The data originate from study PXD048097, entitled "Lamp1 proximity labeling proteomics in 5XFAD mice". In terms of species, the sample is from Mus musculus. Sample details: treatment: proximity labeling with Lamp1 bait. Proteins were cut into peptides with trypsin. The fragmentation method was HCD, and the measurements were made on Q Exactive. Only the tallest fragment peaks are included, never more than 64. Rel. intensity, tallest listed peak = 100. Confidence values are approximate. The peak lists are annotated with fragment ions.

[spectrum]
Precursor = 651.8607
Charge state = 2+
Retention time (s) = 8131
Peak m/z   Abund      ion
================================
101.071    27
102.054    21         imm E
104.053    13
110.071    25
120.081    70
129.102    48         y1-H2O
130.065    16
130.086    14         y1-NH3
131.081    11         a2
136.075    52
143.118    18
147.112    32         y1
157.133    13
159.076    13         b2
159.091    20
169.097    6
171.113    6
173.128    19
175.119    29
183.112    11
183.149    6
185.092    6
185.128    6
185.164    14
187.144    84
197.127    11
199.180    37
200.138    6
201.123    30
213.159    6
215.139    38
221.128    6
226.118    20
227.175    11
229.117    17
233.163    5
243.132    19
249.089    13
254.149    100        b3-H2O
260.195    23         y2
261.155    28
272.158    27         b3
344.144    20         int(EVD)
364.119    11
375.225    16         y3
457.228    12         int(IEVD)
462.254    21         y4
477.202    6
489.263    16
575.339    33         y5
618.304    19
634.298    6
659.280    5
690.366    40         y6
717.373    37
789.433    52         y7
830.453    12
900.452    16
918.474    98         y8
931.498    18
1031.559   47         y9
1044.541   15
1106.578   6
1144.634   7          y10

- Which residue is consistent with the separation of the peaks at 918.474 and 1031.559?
  Spacing 113.085 -> leucine or isoleucine (L/I), residue mass 113.084.

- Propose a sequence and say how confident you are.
  ASLIEVDLSDLK
Est. probability: 99%
Also possible: none close